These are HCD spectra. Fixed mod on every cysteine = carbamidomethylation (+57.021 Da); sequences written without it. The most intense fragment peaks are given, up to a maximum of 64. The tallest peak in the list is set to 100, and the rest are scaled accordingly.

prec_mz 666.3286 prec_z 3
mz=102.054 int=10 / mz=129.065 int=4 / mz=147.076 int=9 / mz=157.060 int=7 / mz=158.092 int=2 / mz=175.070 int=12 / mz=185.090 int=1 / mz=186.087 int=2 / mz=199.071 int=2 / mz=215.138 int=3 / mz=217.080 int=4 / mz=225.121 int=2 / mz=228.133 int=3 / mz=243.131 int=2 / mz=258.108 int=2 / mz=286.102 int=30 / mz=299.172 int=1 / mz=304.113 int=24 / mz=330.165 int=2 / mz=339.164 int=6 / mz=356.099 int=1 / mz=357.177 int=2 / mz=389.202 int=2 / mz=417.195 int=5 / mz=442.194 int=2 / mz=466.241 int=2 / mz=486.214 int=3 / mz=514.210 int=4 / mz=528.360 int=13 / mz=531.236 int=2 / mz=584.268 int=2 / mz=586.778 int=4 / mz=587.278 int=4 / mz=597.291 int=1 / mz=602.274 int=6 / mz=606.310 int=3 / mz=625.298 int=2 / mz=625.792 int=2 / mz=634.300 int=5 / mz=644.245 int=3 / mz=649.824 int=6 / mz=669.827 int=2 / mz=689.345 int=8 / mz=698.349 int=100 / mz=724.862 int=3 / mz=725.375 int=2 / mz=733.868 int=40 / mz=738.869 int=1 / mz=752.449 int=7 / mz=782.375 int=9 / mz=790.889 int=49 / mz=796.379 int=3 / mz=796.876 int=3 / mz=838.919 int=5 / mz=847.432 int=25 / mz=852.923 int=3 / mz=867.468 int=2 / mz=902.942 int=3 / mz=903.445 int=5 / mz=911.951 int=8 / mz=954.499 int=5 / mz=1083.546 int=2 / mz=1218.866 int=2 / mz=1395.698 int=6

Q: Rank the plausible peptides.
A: SSELNAPSQESDSHPRKK
Confidence: high, 99%
Next best: none

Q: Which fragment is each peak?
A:
| m/z | ion |
|---|---|
| 698.349 | y12²⁺ |
| 790.889 | y14²⁺ |
| 733.868 | y13²⁺ |
| 286.102 | b3-H2O |
| 847.432 | y15²⁺ |
| 304.113 | b3 |
| 528.360 | y4 |
| 175.070 | b2 |
| 102.054 | E immonium |
| 147.076 | a2 |
| 782.375 | y14-NH3²⁺ |
| 689.345 | y12-H2O²⁺ |
| 911.951 | y16²⁺ |
| 157.060 | b2-H2O |
| 752.449 | y6 |
| 649.824 | y11²⁺ |
| 602.274 | b6 |
| 1395.698 | y12 |
| 339.164 | internal ELN-H2O |
| 903.445 | y16-NH3²⁺ |
| 417.195 | b4 |
| 954.499 | y8 |
| 838.919 | y15-NH3²⁺ |
| 514.210 | b5-NH3 |
| 217.080 | internal SE |
| 228.133 | internal LN |
| 215.138 | internal EL-CO |
| 644.245 | internal PSQESD |
| 606.310 | y10²⁺ |
| 902.942 | y16-H2O²⁺ |
| 724.862 | y13-H2O²⁺ |
| 258.108 | internal QE |
| 199.071 | internal SE-H2O |
| 531.236 | b5 |
| 158.092 | internal NA-CO |
| 584.268 | b6-H2O |
| 1083.546 | y9 |
| 357.177 | internal ELN |
| 389.202 | a4 |
| 867.468 | y7 |
| 330.165 | internal SEL |
| 243.131 | internal EL |
| 225.121 | internal EL-H2O |
| 186.087 | internal NA |
| 442.194 | internal PSQE |
| 299.172 | internal LNA |
| 185.090 | internal PS |